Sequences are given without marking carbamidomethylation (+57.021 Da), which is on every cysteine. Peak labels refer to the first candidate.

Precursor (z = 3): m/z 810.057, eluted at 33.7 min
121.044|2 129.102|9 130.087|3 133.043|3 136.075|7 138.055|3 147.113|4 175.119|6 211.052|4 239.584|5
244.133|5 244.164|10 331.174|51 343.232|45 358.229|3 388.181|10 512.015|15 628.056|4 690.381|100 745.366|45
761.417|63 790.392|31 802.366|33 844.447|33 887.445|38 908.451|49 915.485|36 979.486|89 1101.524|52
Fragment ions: [(147.113, "y1 +K"), (343.232, "y3 +PV"), (690.381, "y6 +PSY"), (761.417, "y7 +A"), (908.451, "y8 +M(ox)"), (979.486, "y9 +A"), (129.102, "y1-18"), (130.087, "y1-17"), (844.447, "y8-64"), (915.485, "y9-64"), (802.366, "b8-18"), (1101.524, "b11-18"), (133.043, "imm. C(cam)"), (136.075, "imm. Y")]
Proposed sequence: LKM(ox)GSTDAEGLCGIAM(ox)APSYPVK [probable, 90%]
Calculated monoisotopic mass: 2427.1484 Da | Cleavages seen: 6 of 22 | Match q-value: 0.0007 | Taxon: Chlamydomonas reinhardtii | Precursor neutral mass: 2427.149 Da | Order not shown by the fragments: L1-I14, P18-Y20, P21-V22

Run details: Sample source (organism): Chlamydomonas reinhardtii. The study examines how UV-B exposure changes the proteome of the green alga Chlamydomonas reinhardtii, with attention to photoprotection and light-harvesting complex proteins. Cells were exposed to UV-B or kept under a UV-B-blocking filter, both under dim white light, for 16 h, in three biological replicates each. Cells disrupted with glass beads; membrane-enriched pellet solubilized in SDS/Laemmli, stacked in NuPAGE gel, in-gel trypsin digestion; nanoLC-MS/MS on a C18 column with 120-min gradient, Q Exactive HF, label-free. Sample conditions: material: cells, membrane-enriched pellet; treatment: control (UV-B blocked); time: 16 h; medium: High Salt Medium. Digestion of the proteins employed trypsin. Instrument for these spectra: Q Exactive HF.